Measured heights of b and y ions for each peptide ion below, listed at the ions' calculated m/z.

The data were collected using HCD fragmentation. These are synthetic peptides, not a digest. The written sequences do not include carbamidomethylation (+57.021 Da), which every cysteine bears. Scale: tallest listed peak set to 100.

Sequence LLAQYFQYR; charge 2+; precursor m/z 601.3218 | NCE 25
175.119 4 y1+
227.175 59 b2+
298.213 14 b3+
338.182 8 y2+
426.271 8 b4+
452.719 6 y6++
466.241 10 y3+
488.238 17 y7++
544.780 8 y8++
589.334 4 b5+
613.309 33 y4+
736.403 2 b6+
776.373 58 y5+
904.431 34 y6+
975.468 100 y7+
1088.552 8 y8+

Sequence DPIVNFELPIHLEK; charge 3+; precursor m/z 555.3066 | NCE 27
147.113 6 y1+
213.087 23 b2+
263.653 2 y4++
276.155 4 y2+
320.195 5 y5++
326.171 38 b3+
368.721 52 y6++
389.239 6 y3+
489.785 2 y8++
526.298 15 y4+
539.282 11 b5+
563.319 18 y9++
620.340 36 y10++
639.382 7 y5+
669.874 40 y11++
686.351 18 b6+
726.417 18 y12++
736.435 100 y6+
774.943 2 y13++
815.393 26 b7+
849.519 21 y7+
928.477 5 b8+
978.562 14 y8+
1125.630 7 y9+
1239.673 3 y10+

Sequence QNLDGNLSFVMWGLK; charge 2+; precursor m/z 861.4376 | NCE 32
147.113 28 y1+
243.109 70 b2+
260.197 15 y2+
317.218 71 y3+
356.193 21 b3+
471.220 6 b4+
503.298 89 y4+
528.241 4 b5+
634.338 79 y5+
642.284 3 b6+
733.407 36 y6+
755.368 3 b7+
880.475 41 y7+
967.507 100 y8+
1080.591 39 y9+
1194.634 16 y10+
1251.655 47 y11+
1366.682 47 y12+
1479.766 22 y13+
1593.809 3 y14+

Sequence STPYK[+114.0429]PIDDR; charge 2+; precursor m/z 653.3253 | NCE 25
175.119 2 y1+
189.087 3 b2+
290.146 5 y2+
429.227 1 y6++
559.285 100 y8++
609.809 2 y9++
615.310 16 y5+
691.341 3 b5+
857.448 4 y6+
1020.511 3 y7+
1117.564 9 y8+

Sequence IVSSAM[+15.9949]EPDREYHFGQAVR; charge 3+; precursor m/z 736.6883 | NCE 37
175.119 48 y1+
213.160 55 b2+
274.187 6 y2+
300.192 6 b3+
345.224 6 y3+
407.720 6 y7++
473.283 3 y4+
530.305 36 y5+
631.823 79 y10++
677.373 42 y6+
689.337 3 y11++
737.863 100 y12++
802.384 18 y13++
814.432 18 y7+
875.902 12 y14++
911.420 12 y15++
954.937 15 y16++
967.939 45 b17++
977.495 18 y8+
998.453 79 y17++
1047.987 12 y18++
1106.538 9 y9+

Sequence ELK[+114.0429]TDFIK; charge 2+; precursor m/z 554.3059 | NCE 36
147.113 85 y1+
243.134 4 b2+
260.197 30 y2+
407.265 34 y3+
433.243 5 y6++
485.272 12 b3+
489.785 5 y7++
522.292 32 y4+
623.340 100 y5+
701.346 2 b5+
865.478 34 y6+
978.562 2 y7+

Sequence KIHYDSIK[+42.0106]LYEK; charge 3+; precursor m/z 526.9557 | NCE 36
147.113 48 y1+
190.126 2 b3++
242.186 3 b2+
276.155 40 y2+
329.171 18 b5++
361.708 10 y5++
372.687 13 b6++
379.245 26 b3+
439.219 83 y3+
514.282 12 b8++
552.303 70 y4+
657.336 12 b5+
722.408 100 y5+
744.367 26 b6+
835.492 13 y6+
857.452 25 b7+
922.524 12 y7+
1027.557 9 b8+
1037.551 5 y8+
1140.641 3 b9+
1200.615 5 y9+

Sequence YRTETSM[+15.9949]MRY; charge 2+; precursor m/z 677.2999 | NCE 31
182.081 9 y1+
320.172 18 b2+
550.262 9 b4+
586.763 18 b9++
595.768 100 y9++
1034.428 9 y8+

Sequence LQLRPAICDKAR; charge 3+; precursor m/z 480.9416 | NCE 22
175.119 1 y1+
187.629 3 y3++
242.150 18 b2+
246.156 2 y2+
256.171 1 b4++
325.158 7 y5++
340.216 3 b6++
355.234 1 b3+
374.251 4 y3+
381.700 1 y6++
396.758 5 b7++
465.745 3 y8++
476.773 5 b8++
489.278 9 y4+
511.335 2 b4+
534.287 1 b9++
543.795 11 y9++
600.338 100 y10++
649.309 13 y5+
664.367 38 y11++
679.425 7 b6+
762.393 1 y6+
792.509 5 b7+
1067.567 1 b9+

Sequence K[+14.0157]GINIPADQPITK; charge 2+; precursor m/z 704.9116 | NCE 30
147.113 13 y1+
200.139 1 b2+
248.160 53 y2+
313.223 4 b3+
319.205 1 b6++
361.245 2 y3+
412.237 8 b8++
427.266 13 b4+
458.297 40 y4+
476.267 16 b9++
524.793 13 b10++
540.350 57 b5+
581.335 2 b11++
586.356 24 y5+
631.859 13 b12++
637.403 2 b6+
708.440 8 b7+
823.467 79 b8+
869.473 48 y8+
951.526 100 b9+
982.557 5 y9+
1048.579 4 b10+
1096.600 5 y10+
1161.663 32 b11+
1262.710 6 b12+
1266.705 4 y12+

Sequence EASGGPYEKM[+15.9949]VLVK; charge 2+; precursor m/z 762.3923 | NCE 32
147.113 100 y1+
201.087 28 b2+
246.181 78 y2+
288.119 10 b3+
359.265 30 y3+
402.162 9 b5+
458.334 10 y4+
533.729 15 b10++
561.815 46 y9++
583.263 15 b11++
590.326 39 y10++
605.369 14 y5+
618.836 40 y11++
662.352 73 y12++
697.871 25 y13++
733.464 25 y6+
791.321 16 b8+
862.507 20 y7+
919.416 20 b9+
1025.570 15 y8+
1066.451 15 b10+
1122.623 48 y9+
1165.519 26 b11+
1179.644 18 y10+
1236.666 20 y11+
1278.604 16 b12+
1323.698 19 y12+

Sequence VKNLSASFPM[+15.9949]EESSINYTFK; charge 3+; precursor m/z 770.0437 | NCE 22
147.113 3 y1+
294.181 3 y2+
342.214 4 b3+
395.229 5 y3+
546.281 3 b10++
558.292 3 y4+
610.803 2 b11++
613.367 3 b6+
672.335 5 y5+
675.324 6 b12++
700.399 6 b7+
718.840 5 b13++
731.332 100 y12++
785.419 6 y6+
804.866 3 y13++
847.467 53 b8+
872.451 11 y7+
959.483 17 y8+
1088.526 10 y9+
1217.568 9 y10+
1220.598 3 b11+
1364.604 4 y11+